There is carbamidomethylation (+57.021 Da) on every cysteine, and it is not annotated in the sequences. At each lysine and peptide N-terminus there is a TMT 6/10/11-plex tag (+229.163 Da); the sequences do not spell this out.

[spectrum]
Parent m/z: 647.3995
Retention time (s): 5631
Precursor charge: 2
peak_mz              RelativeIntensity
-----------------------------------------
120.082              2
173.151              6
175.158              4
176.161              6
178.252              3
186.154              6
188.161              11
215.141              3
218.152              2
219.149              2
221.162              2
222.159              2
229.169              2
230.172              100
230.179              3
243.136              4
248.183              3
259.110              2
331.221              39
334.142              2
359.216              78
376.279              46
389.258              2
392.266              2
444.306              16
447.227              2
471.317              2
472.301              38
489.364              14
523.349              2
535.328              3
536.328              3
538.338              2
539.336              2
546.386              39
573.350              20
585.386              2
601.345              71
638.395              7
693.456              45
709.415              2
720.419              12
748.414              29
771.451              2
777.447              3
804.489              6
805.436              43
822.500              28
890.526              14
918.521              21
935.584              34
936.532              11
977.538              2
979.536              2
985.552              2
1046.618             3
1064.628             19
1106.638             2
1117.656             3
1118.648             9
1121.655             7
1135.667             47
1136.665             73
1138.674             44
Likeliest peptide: ELEFGLK (secure)
Modifications: only the fixed ones
Precursor mass error: +7.6 ppm
Share of listed intensity explained: 71%
Cleavages seen: 6 of 6
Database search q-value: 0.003
Species: Desulfitobacterium hafniense
Observed mass: 1292.784 Da
Fragment annotation: 120.082 imm F | 215.141 internal LE-CO | 230.172 intact tag | 243.136 internal LE | 331.221 a1 | 334.142 internal EFG | 359.216 b1 | 376.279 y1 | 444.306 a2 | 447.227 internal LEFG | 472.301 b2 | 489.364 y2 | 546.386 y3 | 573.350 a3 | 601.345 b3 | 638.395 p-H2O++ | 693.456 y4 | 720.419 a4 | 748.414 b4 | 777.447 a5 | 804.489 y5-H2O | 805.436 b5 | 822.500 y5 | 890.526 a6 | 918.521 b6 | 935.584 y6

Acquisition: Sample organism: Desulfitobacterium hafniense DCB-2. The peptides result from digestion with trypsin. Tandem mass spectra were obtained on Orbitrap Fusion Lumos by means of HCD fragmentation.